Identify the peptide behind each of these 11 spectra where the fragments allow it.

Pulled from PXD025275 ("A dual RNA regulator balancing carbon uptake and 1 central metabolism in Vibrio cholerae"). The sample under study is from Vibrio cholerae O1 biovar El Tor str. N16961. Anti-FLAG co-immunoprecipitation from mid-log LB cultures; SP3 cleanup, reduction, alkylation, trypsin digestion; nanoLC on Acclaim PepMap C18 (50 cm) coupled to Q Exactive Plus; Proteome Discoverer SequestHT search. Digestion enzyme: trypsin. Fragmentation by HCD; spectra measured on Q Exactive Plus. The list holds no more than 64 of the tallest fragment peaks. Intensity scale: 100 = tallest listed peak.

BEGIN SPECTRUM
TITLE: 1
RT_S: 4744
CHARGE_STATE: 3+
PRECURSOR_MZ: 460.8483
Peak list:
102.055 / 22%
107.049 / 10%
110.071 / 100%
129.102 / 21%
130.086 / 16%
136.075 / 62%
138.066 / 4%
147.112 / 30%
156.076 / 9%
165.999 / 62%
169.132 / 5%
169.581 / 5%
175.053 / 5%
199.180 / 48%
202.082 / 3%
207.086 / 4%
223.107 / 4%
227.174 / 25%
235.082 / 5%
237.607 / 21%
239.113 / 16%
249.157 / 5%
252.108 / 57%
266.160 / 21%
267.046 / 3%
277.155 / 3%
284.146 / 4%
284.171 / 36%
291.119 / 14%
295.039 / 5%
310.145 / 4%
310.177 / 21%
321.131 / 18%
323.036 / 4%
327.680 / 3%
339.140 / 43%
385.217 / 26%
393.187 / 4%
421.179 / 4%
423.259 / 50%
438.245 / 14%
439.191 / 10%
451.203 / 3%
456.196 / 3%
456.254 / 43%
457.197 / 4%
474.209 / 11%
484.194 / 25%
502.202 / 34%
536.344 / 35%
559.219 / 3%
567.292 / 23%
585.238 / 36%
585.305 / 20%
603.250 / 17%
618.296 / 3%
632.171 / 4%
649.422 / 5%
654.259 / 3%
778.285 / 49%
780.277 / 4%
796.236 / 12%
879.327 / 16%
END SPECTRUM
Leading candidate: unidentified

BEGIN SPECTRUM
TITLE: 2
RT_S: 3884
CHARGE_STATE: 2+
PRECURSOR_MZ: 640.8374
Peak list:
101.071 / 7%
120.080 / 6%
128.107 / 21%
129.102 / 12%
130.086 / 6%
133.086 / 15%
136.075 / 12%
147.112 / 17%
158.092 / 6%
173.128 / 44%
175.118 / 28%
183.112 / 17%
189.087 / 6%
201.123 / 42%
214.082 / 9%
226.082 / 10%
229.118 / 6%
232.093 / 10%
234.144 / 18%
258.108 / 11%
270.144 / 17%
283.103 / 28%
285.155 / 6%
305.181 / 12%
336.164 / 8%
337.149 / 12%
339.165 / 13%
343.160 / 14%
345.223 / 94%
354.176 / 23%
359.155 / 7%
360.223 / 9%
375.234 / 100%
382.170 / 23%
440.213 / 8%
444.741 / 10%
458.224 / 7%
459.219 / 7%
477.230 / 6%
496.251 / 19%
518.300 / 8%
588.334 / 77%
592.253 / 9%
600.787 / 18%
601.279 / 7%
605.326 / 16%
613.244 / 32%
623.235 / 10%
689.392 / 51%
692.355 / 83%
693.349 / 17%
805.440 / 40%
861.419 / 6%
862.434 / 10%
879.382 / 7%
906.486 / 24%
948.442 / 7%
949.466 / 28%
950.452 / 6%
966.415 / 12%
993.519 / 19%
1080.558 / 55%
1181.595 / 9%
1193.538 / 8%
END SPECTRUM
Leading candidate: none found

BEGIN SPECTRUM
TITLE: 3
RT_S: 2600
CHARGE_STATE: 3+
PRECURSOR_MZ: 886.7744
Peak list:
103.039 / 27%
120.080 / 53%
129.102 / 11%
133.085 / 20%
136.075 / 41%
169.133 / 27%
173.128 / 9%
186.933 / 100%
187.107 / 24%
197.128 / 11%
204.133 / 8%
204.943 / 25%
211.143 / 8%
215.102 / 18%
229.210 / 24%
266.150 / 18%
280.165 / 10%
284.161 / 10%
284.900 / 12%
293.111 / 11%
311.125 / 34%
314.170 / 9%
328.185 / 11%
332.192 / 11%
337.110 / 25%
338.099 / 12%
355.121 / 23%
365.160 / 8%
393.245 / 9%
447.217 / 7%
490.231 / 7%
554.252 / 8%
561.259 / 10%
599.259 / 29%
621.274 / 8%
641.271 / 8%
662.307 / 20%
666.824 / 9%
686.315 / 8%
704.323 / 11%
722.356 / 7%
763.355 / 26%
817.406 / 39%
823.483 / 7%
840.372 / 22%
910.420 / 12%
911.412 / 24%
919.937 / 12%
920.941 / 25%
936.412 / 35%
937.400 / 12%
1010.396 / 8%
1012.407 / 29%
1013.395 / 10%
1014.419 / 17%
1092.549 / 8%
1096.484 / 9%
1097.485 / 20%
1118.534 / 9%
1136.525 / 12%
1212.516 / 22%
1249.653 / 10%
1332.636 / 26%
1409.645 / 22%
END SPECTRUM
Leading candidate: unknown

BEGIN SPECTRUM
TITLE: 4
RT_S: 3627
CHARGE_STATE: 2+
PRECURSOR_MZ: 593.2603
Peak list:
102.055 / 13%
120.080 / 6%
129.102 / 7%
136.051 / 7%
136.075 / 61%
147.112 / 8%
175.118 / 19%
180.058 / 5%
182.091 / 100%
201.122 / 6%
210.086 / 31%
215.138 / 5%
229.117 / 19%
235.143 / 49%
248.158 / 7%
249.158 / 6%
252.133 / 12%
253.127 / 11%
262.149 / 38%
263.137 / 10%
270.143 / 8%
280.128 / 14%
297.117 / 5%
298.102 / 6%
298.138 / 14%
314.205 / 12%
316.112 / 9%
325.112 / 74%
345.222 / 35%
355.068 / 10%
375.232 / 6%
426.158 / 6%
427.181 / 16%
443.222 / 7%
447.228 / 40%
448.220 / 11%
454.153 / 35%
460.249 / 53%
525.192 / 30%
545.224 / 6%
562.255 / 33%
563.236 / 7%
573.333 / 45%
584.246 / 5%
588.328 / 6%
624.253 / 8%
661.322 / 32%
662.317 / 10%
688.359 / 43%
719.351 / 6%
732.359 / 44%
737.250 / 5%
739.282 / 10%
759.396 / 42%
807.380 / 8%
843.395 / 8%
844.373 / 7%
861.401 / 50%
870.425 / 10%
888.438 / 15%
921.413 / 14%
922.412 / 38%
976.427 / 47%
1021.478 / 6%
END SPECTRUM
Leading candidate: no confident match

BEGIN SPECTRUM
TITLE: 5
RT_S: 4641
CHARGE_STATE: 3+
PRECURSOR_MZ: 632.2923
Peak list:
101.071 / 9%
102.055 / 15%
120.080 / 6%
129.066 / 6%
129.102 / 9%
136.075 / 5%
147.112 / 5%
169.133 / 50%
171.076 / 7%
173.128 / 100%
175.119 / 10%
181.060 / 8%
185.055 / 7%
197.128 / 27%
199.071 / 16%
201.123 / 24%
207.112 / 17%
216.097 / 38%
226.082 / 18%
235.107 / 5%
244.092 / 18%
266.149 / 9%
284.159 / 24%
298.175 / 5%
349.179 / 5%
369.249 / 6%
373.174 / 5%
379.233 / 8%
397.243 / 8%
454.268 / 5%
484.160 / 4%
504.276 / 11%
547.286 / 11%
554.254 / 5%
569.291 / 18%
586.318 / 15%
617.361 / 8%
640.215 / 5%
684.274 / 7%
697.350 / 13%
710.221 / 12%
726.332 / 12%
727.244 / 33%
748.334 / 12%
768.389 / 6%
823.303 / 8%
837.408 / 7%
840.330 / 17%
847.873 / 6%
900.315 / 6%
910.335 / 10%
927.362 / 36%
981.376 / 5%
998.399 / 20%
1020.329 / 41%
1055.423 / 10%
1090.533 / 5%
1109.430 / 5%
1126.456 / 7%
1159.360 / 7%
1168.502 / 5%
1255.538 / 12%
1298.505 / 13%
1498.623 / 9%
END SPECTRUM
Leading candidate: not identified

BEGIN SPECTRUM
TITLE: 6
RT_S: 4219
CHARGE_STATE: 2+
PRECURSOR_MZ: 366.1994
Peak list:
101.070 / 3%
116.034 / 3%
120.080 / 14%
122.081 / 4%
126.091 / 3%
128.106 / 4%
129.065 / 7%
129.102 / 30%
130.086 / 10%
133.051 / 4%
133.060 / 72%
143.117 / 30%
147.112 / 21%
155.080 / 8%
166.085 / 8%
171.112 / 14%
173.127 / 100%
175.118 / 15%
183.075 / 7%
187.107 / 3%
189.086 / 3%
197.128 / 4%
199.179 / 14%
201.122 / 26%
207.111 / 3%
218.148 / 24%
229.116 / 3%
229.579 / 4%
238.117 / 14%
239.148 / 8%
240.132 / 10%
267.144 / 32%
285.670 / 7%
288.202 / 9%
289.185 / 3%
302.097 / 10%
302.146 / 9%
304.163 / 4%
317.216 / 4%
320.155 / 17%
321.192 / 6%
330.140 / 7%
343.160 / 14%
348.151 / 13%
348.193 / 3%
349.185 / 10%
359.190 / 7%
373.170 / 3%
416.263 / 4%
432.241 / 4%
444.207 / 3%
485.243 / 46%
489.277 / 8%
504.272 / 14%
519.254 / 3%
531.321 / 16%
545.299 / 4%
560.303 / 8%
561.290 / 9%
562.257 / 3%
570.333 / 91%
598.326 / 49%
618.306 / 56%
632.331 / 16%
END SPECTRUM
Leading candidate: LGEDVAK - 95%
Assigned peaks:
129.102 → y1-18
130.086 → y1-17
143.117 → a2
147.112 → y1
171.112 → b2
201.122 → y2-17
218.148 → y2
302.097 → int(GED)
317.216 → y3
432.241 → y4
618.306 → y6

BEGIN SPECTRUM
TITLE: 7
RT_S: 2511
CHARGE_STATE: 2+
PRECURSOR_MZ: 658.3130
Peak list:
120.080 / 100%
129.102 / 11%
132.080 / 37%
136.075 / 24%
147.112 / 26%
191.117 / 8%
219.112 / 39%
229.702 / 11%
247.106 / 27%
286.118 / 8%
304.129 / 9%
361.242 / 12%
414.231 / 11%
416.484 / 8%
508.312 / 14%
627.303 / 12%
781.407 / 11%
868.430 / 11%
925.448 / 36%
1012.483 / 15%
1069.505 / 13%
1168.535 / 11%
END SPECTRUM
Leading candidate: no peptide assigned

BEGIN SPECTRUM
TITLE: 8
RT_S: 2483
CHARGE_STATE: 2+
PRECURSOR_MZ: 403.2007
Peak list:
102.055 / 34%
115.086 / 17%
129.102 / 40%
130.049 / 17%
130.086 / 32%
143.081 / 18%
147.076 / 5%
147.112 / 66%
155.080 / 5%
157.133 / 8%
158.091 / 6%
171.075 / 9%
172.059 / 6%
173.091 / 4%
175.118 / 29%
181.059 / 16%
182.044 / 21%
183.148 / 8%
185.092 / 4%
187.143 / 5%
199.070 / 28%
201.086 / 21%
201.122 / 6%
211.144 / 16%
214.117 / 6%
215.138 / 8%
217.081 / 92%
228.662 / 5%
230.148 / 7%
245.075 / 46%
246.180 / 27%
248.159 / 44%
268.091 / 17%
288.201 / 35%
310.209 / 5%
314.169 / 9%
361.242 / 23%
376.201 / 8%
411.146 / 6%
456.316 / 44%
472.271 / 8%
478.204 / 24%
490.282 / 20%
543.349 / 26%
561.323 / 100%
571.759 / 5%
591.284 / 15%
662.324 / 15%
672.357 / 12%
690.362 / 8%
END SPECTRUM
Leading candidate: no peptide assigned

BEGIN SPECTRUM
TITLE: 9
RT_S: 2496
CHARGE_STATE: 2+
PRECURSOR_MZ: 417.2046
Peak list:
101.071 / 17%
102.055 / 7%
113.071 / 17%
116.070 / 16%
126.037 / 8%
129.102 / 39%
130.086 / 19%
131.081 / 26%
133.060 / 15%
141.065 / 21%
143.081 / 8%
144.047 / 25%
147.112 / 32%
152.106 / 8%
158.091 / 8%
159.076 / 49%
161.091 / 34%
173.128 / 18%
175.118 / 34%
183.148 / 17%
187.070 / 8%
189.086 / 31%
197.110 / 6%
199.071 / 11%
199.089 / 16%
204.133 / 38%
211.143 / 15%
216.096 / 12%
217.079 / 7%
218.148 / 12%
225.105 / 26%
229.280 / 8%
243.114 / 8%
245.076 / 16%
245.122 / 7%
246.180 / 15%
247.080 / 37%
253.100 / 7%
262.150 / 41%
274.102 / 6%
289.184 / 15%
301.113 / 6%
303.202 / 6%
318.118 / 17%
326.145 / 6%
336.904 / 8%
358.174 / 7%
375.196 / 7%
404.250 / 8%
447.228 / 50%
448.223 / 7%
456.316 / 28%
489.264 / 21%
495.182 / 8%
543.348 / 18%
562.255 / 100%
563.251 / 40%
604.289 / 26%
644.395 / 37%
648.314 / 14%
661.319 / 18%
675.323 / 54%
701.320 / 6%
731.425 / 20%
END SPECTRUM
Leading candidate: GTADAEAAK - 90%
Assigned peaks:
102.055 → immonium E
129.102 → y1-18
130.086 → y1-17
131.081 → a2
141.065 → b2-18
147.112 → y1
159.076 → b2
218.148 → y2
289.184 → y3
489.264 → y5
604.289 → y6
675.323 → y7

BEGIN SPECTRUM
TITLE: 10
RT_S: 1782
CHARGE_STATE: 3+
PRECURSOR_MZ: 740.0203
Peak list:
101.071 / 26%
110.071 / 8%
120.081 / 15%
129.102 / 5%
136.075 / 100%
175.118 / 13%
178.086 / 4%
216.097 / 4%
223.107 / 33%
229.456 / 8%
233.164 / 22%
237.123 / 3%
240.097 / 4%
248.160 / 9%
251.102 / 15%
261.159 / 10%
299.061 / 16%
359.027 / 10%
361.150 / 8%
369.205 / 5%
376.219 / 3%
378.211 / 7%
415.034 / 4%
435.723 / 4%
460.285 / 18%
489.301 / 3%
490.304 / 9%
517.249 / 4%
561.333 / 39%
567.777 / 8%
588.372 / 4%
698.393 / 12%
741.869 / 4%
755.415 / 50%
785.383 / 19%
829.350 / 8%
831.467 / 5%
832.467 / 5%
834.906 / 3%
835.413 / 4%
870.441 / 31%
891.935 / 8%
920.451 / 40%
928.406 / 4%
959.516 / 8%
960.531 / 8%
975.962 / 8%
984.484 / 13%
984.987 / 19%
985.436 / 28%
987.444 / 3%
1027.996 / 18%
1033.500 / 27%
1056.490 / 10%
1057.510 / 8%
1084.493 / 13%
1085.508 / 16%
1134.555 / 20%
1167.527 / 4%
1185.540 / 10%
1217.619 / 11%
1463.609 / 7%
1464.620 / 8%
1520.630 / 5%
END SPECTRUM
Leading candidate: none found

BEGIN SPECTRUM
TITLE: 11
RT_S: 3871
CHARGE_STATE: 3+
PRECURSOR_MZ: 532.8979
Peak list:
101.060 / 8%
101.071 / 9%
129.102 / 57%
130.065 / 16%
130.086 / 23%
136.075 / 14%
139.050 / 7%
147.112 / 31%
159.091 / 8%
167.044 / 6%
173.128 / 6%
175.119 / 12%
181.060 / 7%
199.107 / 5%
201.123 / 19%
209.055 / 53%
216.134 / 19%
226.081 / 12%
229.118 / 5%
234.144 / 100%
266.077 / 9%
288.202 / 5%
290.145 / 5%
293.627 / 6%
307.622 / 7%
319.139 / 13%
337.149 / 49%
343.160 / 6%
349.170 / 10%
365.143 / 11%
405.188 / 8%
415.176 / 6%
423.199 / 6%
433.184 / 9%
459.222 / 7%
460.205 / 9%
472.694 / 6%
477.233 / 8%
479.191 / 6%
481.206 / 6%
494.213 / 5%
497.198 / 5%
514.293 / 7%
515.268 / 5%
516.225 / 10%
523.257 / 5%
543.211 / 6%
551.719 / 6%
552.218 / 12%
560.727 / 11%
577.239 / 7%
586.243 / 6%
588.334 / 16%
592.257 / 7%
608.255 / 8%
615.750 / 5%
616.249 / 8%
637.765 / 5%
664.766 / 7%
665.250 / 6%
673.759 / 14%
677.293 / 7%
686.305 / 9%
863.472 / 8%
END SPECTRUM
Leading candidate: unidentified